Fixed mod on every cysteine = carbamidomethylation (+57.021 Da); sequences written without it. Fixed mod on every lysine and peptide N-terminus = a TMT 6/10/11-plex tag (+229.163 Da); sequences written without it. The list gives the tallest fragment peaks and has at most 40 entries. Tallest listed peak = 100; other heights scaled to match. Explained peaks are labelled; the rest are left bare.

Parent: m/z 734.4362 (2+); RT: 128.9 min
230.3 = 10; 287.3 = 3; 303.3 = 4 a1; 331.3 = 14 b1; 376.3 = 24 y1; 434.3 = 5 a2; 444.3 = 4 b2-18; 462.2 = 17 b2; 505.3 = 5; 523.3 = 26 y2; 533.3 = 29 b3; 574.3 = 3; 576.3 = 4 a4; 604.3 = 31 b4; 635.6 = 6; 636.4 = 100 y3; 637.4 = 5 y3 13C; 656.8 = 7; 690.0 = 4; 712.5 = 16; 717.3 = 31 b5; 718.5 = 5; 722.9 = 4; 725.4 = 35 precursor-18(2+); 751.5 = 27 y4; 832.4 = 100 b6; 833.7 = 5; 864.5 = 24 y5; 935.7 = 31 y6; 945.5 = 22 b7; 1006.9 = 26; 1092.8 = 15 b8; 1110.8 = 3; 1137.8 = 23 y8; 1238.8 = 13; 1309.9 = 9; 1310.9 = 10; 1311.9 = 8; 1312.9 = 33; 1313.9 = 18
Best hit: TMAALDLFK (prob. 99%)
Chemical formula: C62[13C]8H116N12[15N]2O17S
Monoisotopic mass: 1466.8573 Da
Precursor error: +0.4 ppm
Intensity explained: 75%
Bond coverage: 8 of 8
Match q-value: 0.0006
From protein: Cell division control protein 48 E (PAPYR_6990, A0ABQ8UE22)
Protein positions: 114-122
Neutral mass: 1466.858 Da
Specificity: one end was not made by the enzyme
Residues whose order the peaks leave open: none

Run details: Derived from Paratrimastix pyriformis. The sample: material: cells; tmt channels: differential centrifugation subcellular fractions (LOPIT). The digesting enzyme was trypsin. The spectra come from Orbitrap Fusion, and fragmentation was by CID. Low-resolution MS/MS; allow 0.5 m/z on fragment masses.